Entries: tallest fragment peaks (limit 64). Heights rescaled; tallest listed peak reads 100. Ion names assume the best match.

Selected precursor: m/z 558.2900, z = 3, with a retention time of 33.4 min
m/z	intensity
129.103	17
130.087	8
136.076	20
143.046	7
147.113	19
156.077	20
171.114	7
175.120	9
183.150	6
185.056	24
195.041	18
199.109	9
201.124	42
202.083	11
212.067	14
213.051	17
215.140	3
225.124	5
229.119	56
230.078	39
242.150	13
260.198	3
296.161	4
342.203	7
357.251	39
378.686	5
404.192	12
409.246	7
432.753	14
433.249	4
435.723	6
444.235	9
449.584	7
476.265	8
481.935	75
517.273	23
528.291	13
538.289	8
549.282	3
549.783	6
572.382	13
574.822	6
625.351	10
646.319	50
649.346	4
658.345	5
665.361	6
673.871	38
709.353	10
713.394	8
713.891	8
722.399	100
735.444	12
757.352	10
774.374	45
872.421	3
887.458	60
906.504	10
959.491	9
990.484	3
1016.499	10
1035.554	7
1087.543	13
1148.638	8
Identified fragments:
722.399,y13++
481.935,y13+++
230.078,b2
357.251,y3
673.871,y12++
136.076,imm(Y)
147.113,y1
213.051,b2-NH3
129.103,y1-H2O
212.067,b2-H2O
572.382,y5
735.444,y6
202.083,a2
906.504,y8
625.351,y11++
713.891,y13-NH3++
130.087,y1-NH3
538.289,internal PPTLE
713.394,y13-H2O++
1148.638,y10
1035.554,y9
449.584,y12+++
409.246,internal PPTL
665.361,y12-NH3++
574.822,y10++
296.161,internal PPT
260.198,y2
Top candidate: N[Deamidated]NPPTLEGNYSKPLK
Conf.: 70%
Competing matches: NN[Deamidated]PPTLEGNYSKPLK (30%)
The fragments leave the site open.
From protein: Serine/threonine-protein kinase 24 (STK24, Q9Y6E0)
Position in protein: 246-260
Precursor neutral mass: 1671.848 Da

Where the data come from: The sample was taken from Homo sapiens. Protease for the digest: trypsin. Peptides were fragmented with HCD.